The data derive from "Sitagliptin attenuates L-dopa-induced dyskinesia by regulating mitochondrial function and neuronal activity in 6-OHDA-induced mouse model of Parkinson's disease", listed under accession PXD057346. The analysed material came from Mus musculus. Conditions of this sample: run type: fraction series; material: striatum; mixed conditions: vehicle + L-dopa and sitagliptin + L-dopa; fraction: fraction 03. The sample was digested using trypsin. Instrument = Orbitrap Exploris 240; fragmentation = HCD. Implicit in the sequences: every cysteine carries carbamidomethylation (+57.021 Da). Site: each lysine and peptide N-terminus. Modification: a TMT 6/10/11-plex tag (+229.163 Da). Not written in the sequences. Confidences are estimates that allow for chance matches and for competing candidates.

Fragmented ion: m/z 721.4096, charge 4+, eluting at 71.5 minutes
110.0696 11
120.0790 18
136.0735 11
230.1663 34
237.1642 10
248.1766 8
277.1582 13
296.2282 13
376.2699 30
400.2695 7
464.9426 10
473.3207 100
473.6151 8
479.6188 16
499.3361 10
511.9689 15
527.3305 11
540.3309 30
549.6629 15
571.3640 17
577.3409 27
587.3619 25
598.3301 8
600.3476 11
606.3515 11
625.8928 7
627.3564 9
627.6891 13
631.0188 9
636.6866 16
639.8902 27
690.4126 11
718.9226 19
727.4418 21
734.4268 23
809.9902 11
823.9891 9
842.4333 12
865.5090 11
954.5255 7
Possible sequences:
* VAVLDGKHTGPITCLQFNPK (confidence 99%)
Modified residues: only the fixed ones
Calculated monoisotopic mass: 2881.6457 Da
Matched intensity: 67%
Bond coverage: 14 of 19
From protein: WD repeat-containing protein 82 (Wdr82, Q8BFQ4)
Observed mass: 2881.609 Da
Order not shown by the fragments: V1-A2, L4-D5, G6-K7, T13-C14, L15-Q16
Annotation: imm H 110.0696, imm F 120.0790, intact tag 230.1663, y2 2+ 237.1642, y1 376.2699, b2 400.2695, y2 473.3207, b10 3+ 479.6188, b3 499.3361, b11 3+ 511.9689, b12 3+ 549.6629, b7 2+ 571.3640, y3 587.3619, b14 3+ 636.6866, b8 2+ 639.8902, b9 2+ 690.4126, b10 2+ 718.9226, b5 727.4418, y4 734.4268, b12 2+ 823.9891, b13-H2O 2+ 865.5090, b14 2+ 954.5255